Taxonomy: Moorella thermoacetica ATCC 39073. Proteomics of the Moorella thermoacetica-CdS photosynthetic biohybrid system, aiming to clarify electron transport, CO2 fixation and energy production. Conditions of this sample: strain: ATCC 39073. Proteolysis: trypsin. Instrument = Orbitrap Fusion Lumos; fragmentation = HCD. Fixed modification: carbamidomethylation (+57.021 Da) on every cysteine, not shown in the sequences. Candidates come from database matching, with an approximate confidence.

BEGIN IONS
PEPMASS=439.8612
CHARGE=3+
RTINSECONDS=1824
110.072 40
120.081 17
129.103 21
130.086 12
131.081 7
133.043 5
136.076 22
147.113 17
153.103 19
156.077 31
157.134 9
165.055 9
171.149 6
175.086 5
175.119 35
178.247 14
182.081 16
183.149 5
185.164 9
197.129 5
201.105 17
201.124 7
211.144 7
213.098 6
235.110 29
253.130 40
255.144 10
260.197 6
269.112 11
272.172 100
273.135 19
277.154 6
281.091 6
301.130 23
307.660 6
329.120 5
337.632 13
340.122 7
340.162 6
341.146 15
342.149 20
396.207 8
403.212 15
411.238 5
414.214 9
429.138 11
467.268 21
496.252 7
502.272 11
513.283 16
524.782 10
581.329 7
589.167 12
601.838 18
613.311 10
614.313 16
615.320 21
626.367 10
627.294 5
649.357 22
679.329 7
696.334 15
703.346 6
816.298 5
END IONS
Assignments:
- 272.172: y2
- 110.072: imm H
- 175.119: y1
- 403.212: y3
- 589.167: b4
- 429.138: b3
- 255.144: y2-17
- 816.298: b6
- 133.043: a1
Putative IDs:
#1 CMHCINVMPR, probability 99%
PTMs: only the fixed ones
Calculated monoisotopic mass: 1316.5610 Da
Error: +0.6 ppm
Explained intensity: 25%
Precursor neutral mass: 1316.562 Da
Stretches of unproven order: C1-H3, I5-N6